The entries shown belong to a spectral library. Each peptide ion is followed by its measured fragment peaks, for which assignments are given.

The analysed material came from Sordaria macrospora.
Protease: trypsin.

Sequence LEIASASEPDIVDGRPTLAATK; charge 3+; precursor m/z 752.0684
157.132  8 int. IA-CO
159.076  6 int. AS
175.119  3
183.149  5
185.129  10 int. IA
197.129  4
211.143  2
212.103  4
213.087  8 int. PD
215.139  46 a2+
228.097  2 int. SAS-H2O
228.135  5
243.134  100 b2+
246.107  3 int. SAS
248.160  11 y2+
254.151  6 int. IAS-H2O
272.161  4 int. IAS
314.171  4 int. EIA
319.198  5 y3+
326.169  2 int. PDI
356.218  22 b3+
357.140  7
383.194  16
390.234  4 y4+
482.260  3
486.294  3 y5-NH3+
539.280  6
540.278  15
541.271  2
621.871  2
661.358  4
701.416  3 y7+
707.398  3
727.904  16
761.415  3
783.413  6 y15-NH3++
792.421  3
835.939  5
871.459  9
876.449  7 b17++
905.430  5
914.550  32 y9+
914.976  22
941.478  4 y19-NH3++
949.983  3 y19++
950.491  20
965.516  8
975.542  3
976.548  10
1007.030  7
1029.574  13 y10+
1063.479  2
1090.513  3
1128.636  21 y11+
1163.571  8
1185.657  2
1186.682  5
1206.644  5
1241.716  5 y12+
1423.714  3
1453.800  84 y14+
1455.782  3
1580.795  3
1669.867  19 y16+
Reliability: high

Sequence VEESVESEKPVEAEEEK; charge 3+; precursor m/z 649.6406
147.113  11 y1+
159.112  7 int. SV-CO
183.112  5
187.107  5 int. SV
198.532  2
199.071  8 int. ES-H2O
201.123  81 a2+
217.082  5 int. ES
229.118  63 b2+
231.098  2 int. EE-CO
240.134  11
241.082  4 int. EE-H2O
258.145  12 y2-H2O+
259.092  8 int. EE
276.155  14 y2+
298.139  10 int. ESV-H2O
316.150  5 int. ESV
326.171  3 int. PVE
328.114  7 int. EES-H2O
346.124  5 int. EES
358.161  7 b3+
387.190  8 y3-H2O+
397.209  3 int. PVEA
399.186  3
405.196  7 y3+
409.175  5
427.180  11 b4-H2O+
445.192  8 b4+
514.212  3
526.252  4 b5-H2O+
529.769  3 y9++
534.244  6 y4+
605.280  15 y5+
637.809  9 y11++
643.253  3
655.290  5 b6-H2O+
693.326  9 y12-H2O++
702.326  20 y12++
716.310  3 y6-H2O+
734.323  11 y6+
751.865  12 y13++
784.338  3
795.378  28 y14++
833.383  6 y7+
850.897  19 y15-H2O++
859.900  64 y15++
870.417  3
912.432  7 y8-H2O+
915.413  14 y16-H2O++
924.420  34 y16++
930.441  100 y8+
985.488  2
999.456  4 b9-H2O+
1058.543  17 y9+
1128.487  2
1185.555  2
1187.573  8 y10+
1274.612  19 y11+
1275.586  3
1314.611  3
1403.646  12 y12+
1443.632  7
1572.692  2
1811.821  4
Reliability: high

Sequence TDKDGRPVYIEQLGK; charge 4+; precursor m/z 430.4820
120.081  6
127.087  32
129.102  46 y1-H2O+
130.086  16 y1-NH3+
132.081  5
136.076  36 imm Y
147.113  29 y1+
159.092  9
173.128  22
175.119  6
185.165  6
186.124  9 y2-H2O+
187.087  14
187.107  6 y2-NH3+
189.087  6 a2+
201.123  7
204.134  27 y2+
208.953  30
210.950  14
213.159  6
217.082  8 b2+
246.181  5
258.160  23
260.197  12
286.154  13
316.114  20
317.219  18 y3+
320.918  9
331.233  8
342.201  13
359.266  7
372.225  6
372.682  6
427.268  6 y4-H2O+
428.249  17 y4-NH3+
445.278  8 y4+
460.276  14
466.229  7
484.238  17
488.307  18
517.258  6
537.267  5
539.283  9
556.311  12 y5-H2O+
567.251  9
574.316  13 y5+
575.303  85
587.375  32
611.316  12
653.370  8
660.416  17
688.347  10
700.460  38
747.417  6
761.382  100
771.502  6
775.430  8
816.427  14
841.456  15 a8+
869.443  19 b8+
1004.510  30 a9+
1032.500  31 b9+
1117.604  8 a10+
1145.599  14 b10+
Reliability: high

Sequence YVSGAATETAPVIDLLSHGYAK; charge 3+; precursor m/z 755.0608
169.133  5 int. PV-CO
171.076  3
187.108  2 int. VS
197.128  6 int. PV
203.103  2 int. TE-CO
213.088  2 int. TE-H2O
216.098  14 int. SGA
219.149  1
226.119  2 int. VSG-H2O
231.097  5 int. TE
235.144  100 a2+
244.130  2 int. VSG
263.139  25 b2+
284.124  3
287.135  5 int. SGAA
289.154  2
310.211  2 int. PVI
314.135  6 int. TET-H2O
332.145  4 int. TET
350.169  3 b3+
351.166  2
370.172  5
379.159  3
385.172  7
388.185  2
403.184  2 int. ATET
425.238  5 int. PVID
435.291  2
438.234  5 y4+
450.236  2
456.204  4
481.204  2
499.214  6
516.220  2
575.291  11 y5+
584.263  2
600.260  5
618.277  2
653.289  6
657.367  2
662.325  20 y6+
671.295  9
689.306  2
692.386  2 y13++
703.313  2
775.403  8 y7+
807.437  2 y15++
857.461  2
888.502  8 y8+
889.494  4
1001.509  2
1003.520  22 y9+
1095.573  7
1116.606  15 y10+
1166.608  8
1215.671  4 y11+
1294.712  2 y12-H2O+
1295.703  4 y12-NH3+
1312.735  61 y12+
1313.719  89
1383.777  17 y13+
1484.813  15 y14+
1613.836  4 y15+
1715.870  2
Reliability: high

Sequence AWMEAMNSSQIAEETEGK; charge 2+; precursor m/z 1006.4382
147.113  7 y1+
159.092  12 imm W
187.087  20
197.102  7
197.123  5
201.086  5 int. EA
204.087  5
204.135  24 y2+
230.129  25 a2+
243.134  5
258.124  100 b2+
260.194  5
261.091  20 int. ME
277.119  7
315.166  4 y3-H2O+
332.125  31 int. MEA
333.175  5 y3+
358.160  9
373.281  16
389.163  23 b3+
390.206  7
392.144  12
403.166  7
434.226  31 y4+
447.170  4 int. WME
477.233  5
502.325  7
503.177  4
505.227  21
518.206  22 b4+
521.187  10
545.251  4 y5-H2O+
561.243  6
563.267  24 y5+
589.242  18 b5+
599.932  5
606.277  7
616.254  6
618.320  4
634.271  37
649.390  16
661.294  6
692.303  32 y6+
719.362  4
720.284  5 b6+
721.301  6
745.321  5
747.359  32
763.344  83 y7+
876.425  21 y8+
877.440  10
1091.520  19 y10+
1092.547  32
1093.471  5
1178.550  36 y11+
1275.562  10 y12-NH3+
1292.591  61 y12+
1310.502  22
1423.626  47 y13+
1494.688  8 y14+
1495.670  43
1606.701  9 y15-NH3+
1624.701  21
1755.751  16
Reliability: high